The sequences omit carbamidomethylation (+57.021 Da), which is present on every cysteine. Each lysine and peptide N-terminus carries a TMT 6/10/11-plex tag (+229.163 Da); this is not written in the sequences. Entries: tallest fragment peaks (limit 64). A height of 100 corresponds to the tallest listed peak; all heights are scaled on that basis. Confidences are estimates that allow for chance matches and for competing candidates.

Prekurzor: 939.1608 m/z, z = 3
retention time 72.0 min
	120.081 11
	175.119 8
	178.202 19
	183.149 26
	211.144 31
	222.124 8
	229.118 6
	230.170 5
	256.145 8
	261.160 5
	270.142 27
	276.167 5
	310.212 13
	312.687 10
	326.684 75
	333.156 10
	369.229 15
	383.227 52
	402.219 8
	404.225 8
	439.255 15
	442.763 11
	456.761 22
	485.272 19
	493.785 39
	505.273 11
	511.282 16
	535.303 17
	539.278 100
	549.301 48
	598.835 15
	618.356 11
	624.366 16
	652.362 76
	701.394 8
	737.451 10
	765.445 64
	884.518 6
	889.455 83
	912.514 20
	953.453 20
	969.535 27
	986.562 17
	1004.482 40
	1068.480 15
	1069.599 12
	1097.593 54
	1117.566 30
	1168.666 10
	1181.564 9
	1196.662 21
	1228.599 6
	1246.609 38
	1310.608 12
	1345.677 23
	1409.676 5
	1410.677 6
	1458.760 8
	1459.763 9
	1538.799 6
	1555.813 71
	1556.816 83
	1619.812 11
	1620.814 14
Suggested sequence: DGHLLFGQVPLVEIDGM[Oxidation]MLTQTR
Estimated confidence: low, 50%
Also possible: DGHLLFGQVPLVEIDGMM[Oxidation]LTQTR - low, 50%
Precursor neutral mass: 2814.461 Da
Fragment matches for the leading candidate: immonium F (120.081), y1 (175.119), internal PL-CO (183.149), internal PL (211.144), internal VE (229.118), cleaved tag (230.170), internal LF (261.160), b3^2 (270.142), y2 (276.167), internal VPL (310.212), b4^2 (326.684), internal FGQ (333.156), b5^2 (383.227), b2 (402.219), y3 (404.225), internal PLVE (439.255), b6^2 (456.761), b7^2 (485.272), y4 (505.273), a3 (511.282), b3 (539.278), b8^2 (549.301), b9^2 (598.835), y5 (618.356), a4 (624.366), b4 (652.362), a5 (737.451), b5 (765.445), a6 (884.518), y8-CH4SO (889.455), b6 (912.514), y8 (953.453), b7 (969.535), y9-CH4SO (1004.482), y9 (1068.480), a8 (1069.599), b8 (1097.593), y10-CH4SO (1117.566), a9 (1168.666), y10 (1181.564), b9 (1196.662), y11-CH4SO (1246.609), y11 (1310.608), y12-CH4SO (1345.677), y12 (1409.676), y12 isotope (1410.677), y13-CH4SO (1458.760), y13-CH4SO isotope (1459.763), y14-CH4SO (1555.813), y14-CH4SO isotope (1556.816), y14 (1619.812), y14 isotope (1620.814)

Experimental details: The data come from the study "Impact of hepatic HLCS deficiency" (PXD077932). The material is from Mus musculus. Experimental condition: run type: fraction series; material: liver; genotype: Hlcs floxed; time: 24 h fasted; tmt mix: eGFP-injected control and iCre-injected Hlcs liver knockout; fraction: 7. The sample was digested using trypsin. The instrument was Orbitrap Fusion Lumos, and the fragmentation method was HCD.